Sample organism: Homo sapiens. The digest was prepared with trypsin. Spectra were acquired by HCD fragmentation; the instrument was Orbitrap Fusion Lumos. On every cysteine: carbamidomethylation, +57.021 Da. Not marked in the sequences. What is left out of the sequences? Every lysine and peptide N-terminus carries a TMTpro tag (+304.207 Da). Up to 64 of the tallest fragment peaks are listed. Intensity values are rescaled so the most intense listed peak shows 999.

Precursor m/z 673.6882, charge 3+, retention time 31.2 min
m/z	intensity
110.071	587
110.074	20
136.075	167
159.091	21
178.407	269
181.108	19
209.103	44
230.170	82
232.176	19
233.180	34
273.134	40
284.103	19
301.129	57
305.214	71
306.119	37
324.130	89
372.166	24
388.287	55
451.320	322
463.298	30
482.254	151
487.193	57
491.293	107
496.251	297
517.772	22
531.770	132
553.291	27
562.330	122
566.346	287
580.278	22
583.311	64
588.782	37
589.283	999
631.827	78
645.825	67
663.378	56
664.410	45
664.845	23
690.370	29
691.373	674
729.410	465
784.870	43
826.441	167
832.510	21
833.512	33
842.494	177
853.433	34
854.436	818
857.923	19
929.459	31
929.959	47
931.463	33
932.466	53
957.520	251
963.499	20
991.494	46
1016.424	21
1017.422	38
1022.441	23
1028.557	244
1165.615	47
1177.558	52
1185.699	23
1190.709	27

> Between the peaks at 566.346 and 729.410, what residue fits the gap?
Peak-to-peak difference 163.064; matches tyrosine (Y), residue mass 163.063.

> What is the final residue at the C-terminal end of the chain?
That is lysine (K).

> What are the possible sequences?
WAEYHADIYDK (prob. 0.99)

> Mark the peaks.
110.071 imm. H | 136.075 imm. Y | 159.091 imm. W | 181.108 HA-CO internal | 209.103 HA internal | 273.134 YH-CO internal | 301.129 YH internal | 305.214 whole tag | 324.130 HAD internal | 372.166 YHA internal | 451.320 y1 | 463.298 a1 | 487.193 YHAD internal | 491.293 b1 | 496.251 b5^2+ | 531.770 b6^2+ | 562.330 b2 | 566.346 y2 | 580.278 b7-H2O^2+ | 583.311 y7^2+ | 589.283 b7^2+ | 645.825 b8^2+ | 663.378 a3 | 664.845 y8^2+ | 691.373 b3 | 729.410 y3 | 784.870 b10^2+ | 826.441 a4 | 842.494 y4 | 854.436 b4 | 957.520 y5 | 963.499 a5 | 991.494 b5 | 1028.557 y6 | 1165.615 y7 | 1177.558 b7

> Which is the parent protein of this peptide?
14 kDa phosphohistidine phosphatase (PHPT1, Q9NRX4), residues 49 to 59.

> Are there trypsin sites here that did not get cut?
Count: 0.